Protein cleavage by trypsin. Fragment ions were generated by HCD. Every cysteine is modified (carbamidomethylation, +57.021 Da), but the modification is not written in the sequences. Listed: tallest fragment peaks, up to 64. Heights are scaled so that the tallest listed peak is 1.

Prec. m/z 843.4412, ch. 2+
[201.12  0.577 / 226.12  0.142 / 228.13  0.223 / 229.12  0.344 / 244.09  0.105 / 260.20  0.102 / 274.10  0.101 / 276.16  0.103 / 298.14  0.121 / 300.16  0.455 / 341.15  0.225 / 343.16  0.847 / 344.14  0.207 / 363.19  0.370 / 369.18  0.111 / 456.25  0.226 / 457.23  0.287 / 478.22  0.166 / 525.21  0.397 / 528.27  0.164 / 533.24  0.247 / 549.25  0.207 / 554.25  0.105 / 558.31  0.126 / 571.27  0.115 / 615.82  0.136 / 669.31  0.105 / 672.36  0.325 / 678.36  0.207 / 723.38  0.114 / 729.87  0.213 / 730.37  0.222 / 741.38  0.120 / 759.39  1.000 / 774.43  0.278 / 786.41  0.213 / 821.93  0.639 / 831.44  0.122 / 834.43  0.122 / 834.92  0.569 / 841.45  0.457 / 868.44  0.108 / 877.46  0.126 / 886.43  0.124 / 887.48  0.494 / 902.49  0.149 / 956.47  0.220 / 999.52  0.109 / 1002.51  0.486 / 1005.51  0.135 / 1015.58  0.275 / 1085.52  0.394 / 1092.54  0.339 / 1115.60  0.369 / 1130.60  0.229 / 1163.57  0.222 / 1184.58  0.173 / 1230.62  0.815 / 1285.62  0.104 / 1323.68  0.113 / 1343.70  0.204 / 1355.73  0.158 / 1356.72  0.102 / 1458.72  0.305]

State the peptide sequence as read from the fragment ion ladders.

The precursor m/z of 843.4412 at charge 2+ translates to a neutral mass of 1684.868 Da.

The y series is read from the C-terminus and starts from water plus a proton (19.018):
y2 276.16: +257.14 = a gap consistent with E + K, or R + T
y3 363.19: +87.03 = S
y4 478.22: +115.03 = D
y5 549.25: +71.03 = A
y7 759.39: +210.14 = a gap consistent with L/I + P
y8 887.48: +128.09 = K
y9 1002.51: +115.03 = D
y10 1115.60: +113.09 = L/I
y11 1230.62: +115.02 = D
y12 1343.70: +113.08 = L/I
y13 1458.72: +115.02 = D
From the end of the y ladder to the whole peptide (MH+): 227.16 = a gap consistent with A + R, or K + V

b-ion series, N-terminus onward, starting at 1.007 (a proton):
b2 228.13: +227.12 = a gap consistent with A + R, or L/I + N, or Q + V
b3 343.16: +115.03 = D
b4 456.25: +113.09 = L/I
b5 571.27: +115.02 = D
b ion 1323.68: +752.41 = a gap that this step does not resolve
MH+ minus water minus the last b ion: 344.18 = a gap that this step does not resolve

Combined: {227.12}DLDLDK{210.14}ADS{257.14}. These steps give only the mass of each gap. Leu and Ile weigh the same, so both are written L.

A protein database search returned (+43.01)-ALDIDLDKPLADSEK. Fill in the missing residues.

Gap 227.12 -> (+43.01)-AL (227.127)
Gap 210.14 -> PL (210.137)
Gap 257.14 -> EK (257.138)
The whole peptide comes to 1684.852 Da, against 1684.868 measured.

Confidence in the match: high, 99%
Fragment matches: y(2) = 276.16; y(3) = 363.19; y(4) = 478.22; y(5) = 549.25; y(7) = 759.39; y(8) = 887.48; y(9) = 1002.51; y(10) = 1115.60; y(10)(2+) = 558.31; y(11) = 1230.62; y(11)(2+) = 615.82; y(12) = 1343.70; y(12)(2+) = 672.36; y(13) = 1458.72; y(13)(2+) = 729.87; y(14)(2+) = 786.41; b(2) = 228.13; b(3) = 343.16; b(4) = 456.25; b(5) = 571.27; b(12) = 1323.68; y(7)-18 = 741.38; precursor-18(2+) = 834.43; precursor-17(2+) = 834.92; internal-LD-28 = 201.12; internal-LD = 229.12; internal-ADS = 274.10; internal-LAD = 300.16; internal-LDID = 457.23; y(13)(2+) M+1 = 730.37